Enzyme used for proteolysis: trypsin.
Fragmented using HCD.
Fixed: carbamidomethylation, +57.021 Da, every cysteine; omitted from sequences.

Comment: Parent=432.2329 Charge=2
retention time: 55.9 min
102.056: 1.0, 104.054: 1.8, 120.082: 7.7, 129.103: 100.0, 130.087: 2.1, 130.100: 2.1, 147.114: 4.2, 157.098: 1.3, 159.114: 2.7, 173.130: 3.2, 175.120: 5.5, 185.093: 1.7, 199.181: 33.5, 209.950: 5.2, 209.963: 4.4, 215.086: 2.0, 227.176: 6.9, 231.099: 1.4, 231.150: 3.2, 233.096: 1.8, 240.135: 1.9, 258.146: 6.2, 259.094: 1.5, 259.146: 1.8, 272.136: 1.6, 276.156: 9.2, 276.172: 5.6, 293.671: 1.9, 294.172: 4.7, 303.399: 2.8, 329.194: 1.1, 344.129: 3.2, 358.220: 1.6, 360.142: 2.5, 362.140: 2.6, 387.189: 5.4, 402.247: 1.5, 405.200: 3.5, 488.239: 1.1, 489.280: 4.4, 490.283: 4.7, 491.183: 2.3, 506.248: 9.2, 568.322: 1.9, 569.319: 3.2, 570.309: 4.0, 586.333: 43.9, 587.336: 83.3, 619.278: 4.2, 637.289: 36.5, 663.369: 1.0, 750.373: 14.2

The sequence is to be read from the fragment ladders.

Precursor: m/z 432.2329; charge: 2+; neutral mass: 862.451 Da.

Stepping through the y ions from the C-terminus, beginning from water plus a proton (19.018):
y1 147.114: +128.096 = K
y2 276.156: +129.042 = E
y3 405.200: +129.044 = E
y4 506.248: +101.048 = T
y5 637.289: +131.041 = M
y6 750.373: +113.084 = L/I
Last y ion to whole peptide (MH+): 113.09 = L/I

Take a proton (1.007) as the start and read the b series from the N-terminus:
b2 227.176: +226.169 = tentatively L/I + L/I
b3 358.220: +131.044 = M

The peptide matched here is IIMTEEK; its mass is calculated as 862.447 Da. These steps cannot tell L from I.

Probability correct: 0.99
Annotated peaks: imm(E) 102.06; imm(M) 104.05; y1-H2O 129.10; y1-NH3 130.09; y1 147.11; a2 199.18; b2 227.18; y2-H2O 258.15; y2 276.16; int MTE-H2O 344.13; b3 358.22; int TEE 360.14; int MTE 362.14; y3-H2O 387.19; y3 405.20; y4-H2O 488.24; int MTEE 491.18; y4 506.25; y5-H2O 619.28; y5 637.29; y6 750.37